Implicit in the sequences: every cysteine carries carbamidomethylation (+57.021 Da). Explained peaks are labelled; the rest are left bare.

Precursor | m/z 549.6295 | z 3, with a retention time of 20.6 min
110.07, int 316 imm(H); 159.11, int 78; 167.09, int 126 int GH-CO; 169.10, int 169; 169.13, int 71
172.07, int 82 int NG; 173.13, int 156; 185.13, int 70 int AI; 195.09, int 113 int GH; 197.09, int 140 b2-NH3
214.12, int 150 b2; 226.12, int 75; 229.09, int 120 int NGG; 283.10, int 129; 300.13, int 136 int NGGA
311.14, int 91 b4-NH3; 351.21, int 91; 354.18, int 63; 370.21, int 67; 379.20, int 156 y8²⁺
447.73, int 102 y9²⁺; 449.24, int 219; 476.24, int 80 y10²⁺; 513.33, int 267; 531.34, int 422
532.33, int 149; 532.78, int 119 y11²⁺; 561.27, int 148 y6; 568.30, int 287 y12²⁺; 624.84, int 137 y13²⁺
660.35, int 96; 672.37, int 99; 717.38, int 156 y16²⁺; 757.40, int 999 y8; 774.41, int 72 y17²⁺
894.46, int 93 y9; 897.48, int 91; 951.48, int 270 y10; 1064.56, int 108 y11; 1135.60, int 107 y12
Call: VNGGAIALGHPVGASGNR
Probability correct: 99%
Modified residues: none
Calculated mass: 1645.8649 Da
Error: +1.1 ppm
Share of listed intensity explained: 65%
Cleavages seen: 9 of 17
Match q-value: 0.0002
Neutral mass: 1645.867 Da
Residues whose order the peaks leave open: G3-A5, P11-V12, G13-R18

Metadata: The enzyme used for digestion was trypsin. How were the spectra acquired? On Q Exactive HF, using HCD.